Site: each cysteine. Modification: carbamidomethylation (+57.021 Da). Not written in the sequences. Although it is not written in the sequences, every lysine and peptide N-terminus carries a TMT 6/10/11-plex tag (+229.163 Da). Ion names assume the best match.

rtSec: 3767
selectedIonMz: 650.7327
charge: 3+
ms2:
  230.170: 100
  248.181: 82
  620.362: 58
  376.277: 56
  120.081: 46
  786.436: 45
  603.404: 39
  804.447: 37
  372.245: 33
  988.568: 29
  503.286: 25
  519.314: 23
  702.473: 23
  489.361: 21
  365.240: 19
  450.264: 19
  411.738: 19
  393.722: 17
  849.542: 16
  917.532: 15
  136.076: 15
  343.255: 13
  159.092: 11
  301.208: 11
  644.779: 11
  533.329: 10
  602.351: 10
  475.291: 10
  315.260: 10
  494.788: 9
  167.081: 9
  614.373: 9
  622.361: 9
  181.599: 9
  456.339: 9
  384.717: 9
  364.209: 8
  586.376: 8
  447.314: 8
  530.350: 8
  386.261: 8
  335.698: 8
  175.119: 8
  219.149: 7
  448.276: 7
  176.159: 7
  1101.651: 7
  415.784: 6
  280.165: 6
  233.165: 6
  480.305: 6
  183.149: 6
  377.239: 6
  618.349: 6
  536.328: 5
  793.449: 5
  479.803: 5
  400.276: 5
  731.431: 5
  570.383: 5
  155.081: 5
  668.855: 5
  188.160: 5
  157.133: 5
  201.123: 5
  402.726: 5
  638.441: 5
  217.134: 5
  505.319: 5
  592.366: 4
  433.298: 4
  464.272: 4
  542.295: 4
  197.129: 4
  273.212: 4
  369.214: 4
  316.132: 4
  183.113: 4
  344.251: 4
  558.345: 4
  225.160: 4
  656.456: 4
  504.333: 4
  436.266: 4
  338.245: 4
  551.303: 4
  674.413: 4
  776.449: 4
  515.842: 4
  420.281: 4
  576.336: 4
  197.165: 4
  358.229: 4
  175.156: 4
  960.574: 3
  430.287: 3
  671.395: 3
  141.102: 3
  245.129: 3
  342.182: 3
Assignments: 120.08 -> immonium F | 230.17 -> intact tag | 369.21 -> internal PSLA | 376.28 -> y1 | 377.24 -> b1 | 420.28 -> a2 | 448.28 -> b2 | 489.36 -> y2 | 519.31 -> b3 | 586.38 -> y3-NH3 | 592.37 -> a4 | 602.35 -> b4-H2O | 603.40 -> y3 | 620.36 -> b4 | 702.47 -> y4 | 776.45 -> a6 | 786.44 -> b6-H2O | 804.45 -> b6 | 849.54 -> y5 | 917.53 -> b7 | 960.57 -> a8 | 988.57 -> b8 | 1101.65 -> b9
Putative peptide: FAATPSLALFVNLK
Assignment confidence: 99%
Runners-up: none
Elemental formula: C88[13C]8H154N18[15N]2O22
Monoisotopic mass: 1949.1756 Da
Error: +0.4 ppm
Bond coverage: 12 of 13
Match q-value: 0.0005
Residues whose order the peaks leave open: P5-S6

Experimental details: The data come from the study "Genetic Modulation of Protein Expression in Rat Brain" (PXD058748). The material is from Rattus norvegicus. The sample: material: whole brain. Protein cleavage by trypsin. Fragmentation: HCD; instrument: Orbitrap Fusion.